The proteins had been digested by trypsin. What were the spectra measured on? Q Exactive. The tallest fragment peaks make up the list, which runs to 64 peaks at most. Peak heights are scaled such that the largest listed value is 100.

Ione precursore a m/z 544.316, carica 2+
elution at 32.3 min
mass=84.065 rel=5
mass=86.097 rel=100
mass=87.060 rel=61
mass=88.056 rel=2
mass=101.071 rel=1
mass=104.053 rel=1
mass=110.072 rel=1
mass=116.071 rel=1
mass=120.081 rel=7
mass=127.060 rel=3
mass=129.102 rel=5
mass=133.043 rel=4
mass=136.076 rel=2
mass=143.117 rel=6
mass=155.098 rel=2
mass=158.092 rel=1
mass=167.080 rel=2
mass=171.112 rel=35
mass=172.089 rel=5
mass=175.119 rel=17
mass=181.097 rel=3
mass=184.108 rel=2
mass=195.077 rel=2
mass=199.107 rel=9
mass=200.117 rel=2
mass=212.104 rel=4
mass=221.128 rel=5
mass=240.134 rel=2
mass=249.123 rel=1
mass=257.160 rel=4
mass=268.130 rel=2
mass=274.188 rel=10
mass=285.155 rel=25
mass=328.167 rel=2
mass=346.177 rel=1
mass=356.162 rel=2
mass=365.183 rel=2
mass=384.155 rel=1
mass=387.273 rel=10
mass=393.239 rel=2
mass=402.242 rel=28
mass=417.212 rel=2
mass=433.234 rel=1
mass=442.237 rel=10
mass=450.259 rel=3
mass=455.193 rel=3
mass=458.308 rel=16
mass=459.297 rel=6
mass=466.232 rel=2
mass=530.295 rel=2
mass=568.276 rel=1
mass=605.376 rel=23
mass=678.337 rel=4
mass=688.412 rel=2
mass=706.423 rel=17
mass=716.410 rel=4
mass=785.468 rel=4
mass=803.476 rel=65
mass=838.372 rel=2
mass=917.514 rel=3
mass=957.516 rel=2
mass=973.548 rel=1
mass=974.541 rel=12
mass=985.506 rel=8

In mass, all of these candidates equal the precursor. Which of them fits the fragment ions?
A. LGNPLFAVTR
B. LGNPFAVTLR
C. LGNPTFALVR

Answer C: LGNPTFALVR. Number of matched b and y ions: 8 for A, 8 for B and 12 for C.

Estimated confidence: confident, 99%
Ion assignments: 86.097 = Imm-L/I; 120.081 = Imm-F; 143.117 = a2; 158.092 = y1-NH3; 171.112 = b2; 175.119 = y1; 181.097 = internal PT-H2O; 184.108 = internal NP-CO; 199.107 = internal PT; 212.104 = internal NP; 221.128 = internal TF-CO; 249.123 = internal TF; 257.160 = a3; 268.130 = b3-NH3; 274.188 = y2; 285.155 = b3; 328.167 = internal PTF-H2O; 346.177 = internal PTF; 365.183 = b4-NH3; 387.273 = y3; 393.239 = y7-H2O^2+; 402.242 = y7^2+; 417.212 = internal PTFA; 450.259 = y8-H2O^2+; 458.308 = y4; 466.232 = b5-NH3; 530.295 = internal PTFAL; 605.376 = y5; 688.412 = y6-H2O; 706.423 = y6; 785.468 = y7-H2O; 803.476 = y7; 917.514 = y8; 957.516 = y9-NH3; 974.541 = y9